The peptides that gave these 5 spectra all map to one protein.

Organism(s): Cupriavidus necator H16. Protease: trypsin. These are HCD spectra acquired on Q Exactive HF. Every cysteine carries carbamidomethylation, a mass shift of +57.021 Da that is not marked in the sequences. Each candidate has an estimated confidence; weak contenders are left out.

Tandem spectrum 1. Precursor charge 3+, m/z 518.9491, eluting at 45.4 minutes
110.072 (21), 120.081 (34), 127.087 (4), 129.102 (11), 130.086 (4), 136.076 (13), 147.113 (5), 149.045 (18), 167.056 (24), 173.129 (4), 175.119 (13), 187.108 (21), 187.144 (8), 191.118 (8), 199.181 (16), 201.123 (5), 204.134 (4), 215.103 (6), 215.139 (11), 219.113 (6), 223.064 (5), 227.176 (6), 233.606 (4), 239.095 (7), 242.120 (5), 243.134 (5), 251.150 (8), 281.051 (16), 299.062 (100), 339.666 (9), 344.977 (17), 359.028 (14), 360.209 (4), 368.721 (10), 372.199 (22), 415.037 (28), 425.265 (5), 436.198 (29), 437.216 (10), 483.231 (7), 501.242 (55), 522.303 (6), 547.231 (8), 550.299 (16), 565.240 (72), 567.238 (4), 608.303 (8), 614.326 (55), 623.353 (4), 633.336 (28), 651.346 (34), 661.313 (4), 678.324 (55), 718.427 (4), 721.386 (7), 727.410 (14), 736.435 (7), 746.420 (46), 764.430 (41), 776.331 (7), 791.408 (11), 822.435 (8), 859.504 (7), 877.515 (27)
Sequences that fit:
1) GELHLTILLENM[Oxidation]R, 99%
Fragment ions:
110.072 21 imm H
120.081 34 unknown
127.087 4 unknown
129.102 11 unknown
130.086 4 unknown
136.076 13 unknown
147.113 5 unknown
149.045 18 unknown
167.056 24 unknown
173.129 4 unknown
175.119 13 y1
187.108 21 unknown
187.144 8 int. LT-CO
191.118 8 unknown
199.181 16 int. IL-CO
201.123 5 unknown
204.134 4 unknown
215.103 6 unknown
215.139 11 int. LT
219.113 6 b4^2
223.064 5 unknown
227.176 6 int. IL
233.606 4 unknown
239.095 7 unknown
242.120 5 unknown
243.134 5 int. EL
251.150 8 int. LH
281.051 16 unknown
299.062 100 unknown
339.666 9 y5^2
344.977 17 unknown
359.028 14 unknown
360.209 4 unknown
368.721 10 unknown
372.199 22 y3-CH4SO
415.037 28 unknown
425.265 5 unknown
436.198 29 y3
437.216 10 b4
483.231 7 unknown
501.242 55 y4-CH4SO
522.303 6 a5
547.231 8 y4-H2O
550.299 16 b5
565.240 72 y4
567.238 4 unknown
608.303 8 unknown
614.326 55 y5-CH4SO
623.353 4 a6
633.336 28 b6-H2O
651.346 34 b6
661.313 4 unknown
678.324 55 y5
718.427 4 unknown
721.386 7 unknown
727.410 14 y6-CH4SO
736.435 7 a7
746.420 46 b7-H2O
764.430 41 b7
776.331 7 unknown
791.408 11 y6
822.435 8 unknown
859.504 7 b8-H2O
877.515 27 b8

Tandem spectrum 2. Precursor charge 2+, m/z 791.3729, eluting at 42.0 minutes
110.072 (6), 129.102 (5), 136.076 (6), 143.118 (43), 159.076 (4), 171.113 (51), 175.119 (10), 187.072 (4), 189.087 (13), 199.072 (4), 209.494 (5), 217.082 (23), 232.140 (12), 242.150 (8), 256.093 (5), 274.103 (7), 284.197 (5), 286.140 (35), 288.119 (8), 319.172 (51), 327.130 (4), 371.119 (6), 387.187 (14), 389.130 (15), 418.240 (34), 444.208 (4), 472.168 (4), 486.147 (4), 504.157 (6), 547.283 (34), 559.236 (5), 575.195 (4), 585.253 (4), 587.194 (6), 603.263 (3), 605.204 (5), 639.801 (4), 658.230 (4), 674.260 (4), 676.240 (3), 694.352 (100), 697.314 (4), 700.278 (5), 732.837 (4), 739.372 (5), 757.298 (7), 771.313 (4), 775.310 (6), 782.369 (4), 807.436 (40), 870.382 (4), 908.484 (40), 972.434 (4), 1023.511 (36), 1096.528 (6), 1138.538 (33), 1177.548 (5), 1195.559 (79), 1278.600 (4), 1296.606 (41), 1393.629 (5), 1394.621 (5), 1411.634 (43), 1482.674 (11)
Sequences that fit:
1) VADTGDDTIFEVSGR, 99%
Fragment ions:
110.072 6 unknown
129.102 5 unknown
136.076 6 unknown
143.118 43 a2
159.076 4 int. TG
171.113 51 b2
175.119 10 y1
187.072 4 int. AD
189.087 13 int. DT-CO
199.072 4 int. DT-H2O
209.494 5 unknown
217.082 23 int. DT
232.140 12 y2
242.150 8 unknown
256.093 5 int. DTG-H2O
274.103 7 int. DTG
284.197 5 unknown
286.140 35 b3
288.119 8 int. ADT
319.172 51 y3
327.130 4 unknown
371.119 6 unknown
387.187 14 b4
389.130 15 int. DTGD
418.240 34 y4
444.208 4 b5
472.168 4 unknown
486.147 4 unknown
504.157 6 unknown
547.283 34 y5
559.236 5 b6
575.195 4 unknown
585.253 4 unknown
587.194 6 unknown
603.263 3 unknown
605.204 5 unknown
639.801 4 y12-H2O^2
658.230 4 unknown
674.260 4 b7
676.240 3 unknown
694.352 100 y6
697.314 4 y13-H2O^2
700.278 5 unknown
732.837 4 y14-H2O^2
739.372 5 unknown
757.298 7 b8-H2O
771.313 4 unknown
775.310 6 b8
782.369 4 p-H2O^2
807.436 40 y7
870.382 4 b9-H2O
908.484 40 y8
972.434 4 unknown
1023.511 36 y9
1096.528 6 unknown
1138.538 33 y10
1177.548 5 y11-H2O
1195.559 79 y11
1278.600 4 y12-H2O
1296.606 41 y12
1393.629 5 y13-H2O
1394.621 5 y13-H2O iso1
1411.634 43 y13
1482.674 11 y14

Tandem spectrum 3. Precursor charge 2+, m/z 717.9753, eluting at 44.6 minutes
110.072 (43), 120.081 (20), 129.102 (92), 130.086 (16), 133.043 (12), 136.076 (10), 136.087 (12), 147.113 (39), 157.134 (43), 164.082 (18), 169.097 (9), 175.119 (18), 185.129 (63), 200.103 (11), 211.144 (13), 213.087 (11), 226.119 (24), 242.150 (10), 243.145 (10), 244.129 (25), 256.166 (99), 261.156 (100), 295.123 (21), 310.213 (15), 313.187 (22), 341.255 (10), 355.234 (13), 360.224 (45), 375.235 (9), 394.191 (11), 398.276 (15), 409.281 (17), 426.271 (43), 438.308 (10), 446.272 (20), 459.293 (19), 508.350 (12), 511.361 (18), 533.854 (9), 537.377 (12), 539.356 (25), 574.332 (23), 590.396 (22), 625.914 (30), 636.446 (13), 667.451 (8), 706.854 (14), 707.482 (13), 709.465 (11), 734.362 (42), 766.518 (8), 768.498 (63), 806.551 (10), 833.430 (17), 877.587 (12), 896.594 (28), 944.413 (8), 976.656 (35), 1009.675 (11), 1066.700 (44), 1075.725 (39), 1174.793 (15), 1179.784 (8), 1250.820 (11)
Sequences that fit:
1) ALALGLKPIVVVNK, 99%
Fragment ions:
110.072 43 unknown
120.081 20 unknown
129.102 92 y1-H2O
130.086 16 y1-NH3
133.043 12 unknown
136.076 10 unknown
136.087 12 unknown
147.113 39 y1
157.134 43 a2
164.082 18 unknown
169.097 9 unknown
175.119 18 unknown
185.129 63 b2
200.103 11 unknown
211.144 13 int. PI
213.087 11 unknown
226.119 24 unknown
242.150 10 int. ALG
243.145 10 y2-H2O
244.129 25 y2-NH3
256.166 99 b3
261.156 100 y2
295.123 21 unknown
310.213 15 int. PIV
313.187 22 int. VVN
341.255 10 unknown
355.234 13 int. LALG
360.224 45 y3
375.235 9 unknown
394.191 11 unknown
398.276 15 a5
409.281 17 int. PIVV
426.271 43 b5
438.308 10 int. KPIV
446.272 20 unknown
459.293 19 y4
508.350 12 int. PIVVV
511.361 18 a6
533.854 9 y10^2
537.377 12 unknown
539.356 25 b6
574.332 23 unknown
590.396 22 y11^2
625.914 30 y12^2
636.446 13 unknown
667.451 8 b7
706.854 14 unknown
707.482 13 unknown
709.465 11 p-NH3^2
734.362 42 unknown
766.518 8 unknown
768.498 63 y7
806.551 10 unknown
833.430 17 unknown
877.587 12 b9
896.594 28 y8
944.413 8 unknown
976.656 35 b10
1009.675 11 y9
1066.700 44 y10
1075.725 39 b11
1174.793 15 b12
1179.784 8 y11
1250.820 11 y12

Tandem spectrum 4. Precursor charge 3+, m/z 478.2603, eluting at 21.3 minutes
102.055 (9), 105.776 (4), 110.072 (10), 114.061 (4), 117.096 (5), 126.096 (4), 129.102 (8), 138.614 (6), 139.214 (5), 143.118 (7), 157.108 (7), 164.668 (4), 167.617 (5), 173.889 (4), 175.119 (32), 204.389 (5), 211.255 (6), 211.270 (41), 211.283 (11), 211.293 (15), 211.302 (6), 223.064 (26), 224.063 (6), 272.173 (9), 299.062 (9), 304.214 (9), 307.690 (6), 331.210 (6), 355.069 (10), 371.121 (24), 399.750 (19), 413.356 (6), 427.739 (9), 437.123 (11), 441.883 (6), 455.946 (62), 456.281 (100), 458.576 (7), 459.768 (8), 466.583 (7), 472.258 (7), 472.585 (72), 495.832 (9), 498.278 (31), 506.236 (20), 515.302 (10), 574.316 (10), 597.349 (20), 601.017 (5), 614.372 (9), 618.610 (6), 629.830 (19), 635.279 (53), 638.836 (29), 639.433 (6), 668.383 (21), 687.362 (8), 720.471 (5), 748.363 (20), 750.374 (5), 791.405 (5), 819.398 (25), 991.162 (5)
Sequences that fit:
1) REGYELAVSRPR, 99%
Fragment ions:
102.055 9 imm E
105.776 4 unknown
110.072 10 unknown
114.061 4 unknown
117.096 5 unknown
126.096 4 unknown
129.102 8 unknown
138.614 6 unknown
139.214 5 unknown
143.118 7 unknown
157.108 7 y1-H2O
164.668 4 unknown
167.617 5 unknown
173.889 4 unknown
175.119 32 y1
204.389 5 unknown
211.255 6 unknown
211.270 41 unknown
211.283 11 unknown
211.293 15 unknown
211.302 6 unknown
223.064 26 unknown
224.063 6 unknown
272.173 9 y2
299.062 9 unknown
304.214 9 unknown
307.690 6 y5^2
331.210 6 unknown
355.069 10 unknown
371.121 24 unknown
399.750 19 y7^2
413.356 6 unknown
427.739 9 unknown
437.123 11 unknown
441.883 6 unknown
455.946 62 unknown
456.281 100 unknown
458.576 7 unknown
459.768 8 unknown
466.583 7 unknown
472.258 7 p-H2O^3
472.585 72 p-NH3^3
495.832 9 unknown
498.278 31 y4-NH3
506.236 20 b4
515.302 10 y4
574.316 10 y10^2
597.349 20 y5-NH3
601.017 5 unknown
614.372 9 y5
618.610 6 unknown
629.830 19 b11^2
635.279 53 b5
638.836 29 y11^2
639.433 6 unknown
668.383 21 y6-NH3
687.362 8 unknown
720.471 5 unknown
748.363 20 b6
750.374 5 unknown
791.405 5 a7
819.398 25 b7
991.162 5 unknown

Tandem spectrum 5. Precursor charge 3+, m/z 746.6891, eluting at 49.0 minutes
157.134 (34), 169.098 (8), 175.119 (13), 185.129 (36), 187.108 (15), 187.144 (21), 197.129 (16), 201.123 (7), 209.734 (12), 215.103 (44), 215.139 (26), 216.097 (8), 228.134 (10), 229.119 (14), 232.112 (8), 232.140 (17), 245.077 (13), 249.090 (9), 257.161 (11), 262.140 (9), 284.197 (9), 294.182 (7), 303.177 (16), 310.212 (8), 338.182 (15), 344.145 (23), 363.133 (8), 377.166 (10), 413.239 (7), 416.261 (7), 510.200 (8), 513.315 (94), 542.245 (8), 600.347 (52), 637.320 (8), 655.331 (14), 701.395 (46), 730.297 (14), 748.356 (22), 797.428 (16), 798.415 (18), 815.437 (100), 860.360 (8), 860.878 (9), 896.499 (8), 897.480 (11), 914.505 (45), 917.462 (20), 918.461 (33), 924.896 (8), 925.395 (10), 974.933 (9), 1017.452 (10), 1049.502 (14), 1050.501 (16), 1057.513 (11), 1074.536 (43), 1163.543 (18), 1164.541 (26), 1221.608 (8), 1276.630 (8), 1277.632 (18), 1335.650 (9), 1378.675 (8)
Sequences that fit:
1) VDEPTLTM[Oxidation]NFCVNTSPLAGR, 99%
Fragment ions:
157.134 34 int. LA-CO
169.098 8 unknown
175.119 13 y1
185.129 36 int. LA
187.108 15 a2
187.144 21 int. TL-CO
197.129 16 int. TL-H2O
201.123 7 unknown
209.734 12 unknown
215.103 44 b2
215.139 26 int. TL
216.097 8 int. NT
228.134 10 unknown
229.119 14 unknown
232.112 8 unknown
232.140 17 y2
245.077 13 int. DE
249.090 9 int. TM[Oxidation]
257.161 11 y5^2
262.140 9 unknown
284.197 9 unknown
294.182 7 unknown
303.177 16 y3
310.212 8 unknown
338.182 15 unknown
344.145 23 b3
363.133 8 int. TM[Oxidation]N
377.166 10 unknown
413.239 7 int. PTLT
416.261 7 y4
510.200 8 int. TM[Oxidation]NF
513.315 94 y5
542.245 8 b5
600.347 52 y6
637.320 8 b6-H2O
655.331 14 b6
701.395 46 y7
730.297 14 unknown
748.356 22 unknown
797.428 16 y8-H2O
798.415 18 y8-NH3
815.437 100 y8
860.360 8 unknown
860.878 9 unknown
896.499 8 y9-H2O
897.480 11 y9-NH3
914.505 45 y9
917.462 20 unknown
918.461 33 unknown
924.896 8 unknown
925.395 10 unknown
974.933 9 unknown
1017.452 10 b9
1049.502 14 unknown
1050.501 16 unknown
1057.513 11 y10-NH3
1074.536 43 y10
1163.543 18 unknown
1164.541 26 unknown
1221.608 8 y11
1276.630 8 unknown
1277.632 18 unknown
1335.650 9 y12
1378.675 8 unknown

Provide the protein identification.
Large ribosomal subunit assembly factor BipA (typA, Q0K9D1).

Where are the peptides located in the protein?
ALALGLKPIVVVNK (116-129), VDEPTLTMNFCVNTSPLAGR (303-322), VADTGDDTIFEVSGR (348-362), GELHLTILLENMR (363-375), REGYELAVSRPR (376-387).

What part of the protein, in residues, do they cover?
Out of 606 residues, 74; that is 12%.